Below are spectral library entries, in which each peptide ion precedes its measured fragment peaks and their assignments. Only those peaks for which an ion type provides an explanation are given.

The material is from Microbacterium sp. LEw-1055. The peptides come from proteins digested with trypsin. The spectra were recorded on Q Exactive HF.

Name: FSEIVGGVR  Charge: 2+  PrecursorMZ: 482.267
    72.082:12% = imm. V
    84.045:3% = imm. E-H2O
    86.097:11% = imm. L/I
    102.055:17% = imm. E
    120.081:100% = imm. F
    158.092:5% = y1-NH3
    175.119:12% = y1
    207.112:18% = a2
    214.120:2% = int. VGG
    217.099:17% = b2-H2O
    235.109:7% = b2
    314.182:2% = y3-NH3
    330.166:2% = int. SEI
    346.141:12% = b3-H2O
    364.149:3% = b3
    371.204:5% = y4-NH3
    388.230:22% = y4
    487.298:24% = y5
    600.383:11% = y6
    729.430:9% = y7
    816.455:6% = y8
Assignment confidence: near certain, 99%